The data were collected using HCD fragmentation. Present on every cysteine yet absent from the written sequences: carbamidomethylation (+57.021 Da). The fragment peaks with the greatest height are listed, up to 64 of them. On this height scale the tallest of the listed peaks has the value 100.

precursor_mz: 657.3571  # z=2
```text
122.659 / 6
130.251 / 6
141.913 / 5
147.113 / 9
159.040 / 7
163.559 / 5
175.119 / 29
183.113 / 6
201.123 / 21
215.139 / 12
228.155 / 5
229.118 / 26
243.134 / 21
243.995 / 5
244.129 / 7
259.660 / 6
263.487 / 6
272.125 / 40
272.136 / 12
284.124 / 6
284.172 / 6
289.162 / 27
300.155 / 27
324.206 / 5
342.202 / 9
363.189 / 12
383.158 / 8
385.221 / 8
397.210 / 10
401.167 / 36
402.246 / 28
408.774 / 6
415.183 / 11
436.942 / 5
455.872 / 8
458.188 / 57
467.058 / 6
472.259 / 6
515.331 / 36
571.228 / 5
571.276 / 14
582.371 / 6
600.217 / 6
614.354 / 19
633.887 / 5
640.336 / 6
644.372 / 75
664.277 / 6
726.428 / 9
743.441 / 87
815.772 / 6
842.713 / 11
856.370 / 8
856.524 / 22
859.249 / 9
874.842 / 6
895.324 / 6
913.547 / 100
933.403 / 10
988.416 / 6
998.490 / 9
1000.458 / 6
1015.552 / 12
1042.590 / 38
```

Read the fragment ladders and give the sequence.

The precursor, m/z 657.3571 with charge state 2+, has neutral mass 1312.700 Da.

For the y series, read from the C-terminus and start from water plus a proton (19.018):
y1 175.119: +156.101 = R
y2 289.162: +114.043 = N
y3 402.246: +113.084 = L/I
y4 515.331: +113.085 = L/I
y5 644.372: +129.041 = E
y6 743.441: +99.069 = V
y7 856.524: +113.083 = L/I
y8 913.547: +57.023 = G
y9 1042.590: +129.043 = E
The whole peptide (MH+) lies 271.12 above the last y ion, matching a gap consistent with D + R

Take a proton (1.007) as the start and read the b series from the N-terminus:
b1 159.040: +158.033 = D with the terminal +43.01
b2 272.125: +113.085 = L/I
b3 401.167: +129.042 = E
b4 458.188: +57.021 = G
b5 571.276: +113.088 = L/I

[Carbamyl]-DIEGLVELLNR is the matched peptide, and its calculated mass is 1312.699 Da. Note that the steps do not separate L from I.

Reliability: 99%
Ions assigned: 175.119 is y1 | 289.162 is y2 | 402.246 is y3 | 515.331 is y4 | 644.372 is y5 | 743.441 is y6 | 856.524 is y7 | 913.547 is y8 | 1042.590 is y9 | 159.040 is b1 | 272.125 is b2 | 401.167 is b3 | 458.188 is b4 | 571.276 is b5 | 272.136 is y2-NH3 | 385.221 is y3-NH3 | 383.158 is b3-H2O | 244.129 is a2 | 201.123 is int(VE-CO) | 215.139 is int(IE-CO) | 229.118 is int(VE) | 243.134 is int(IE) | 300.155 is int(IEG) | 342.202 is int(LVE)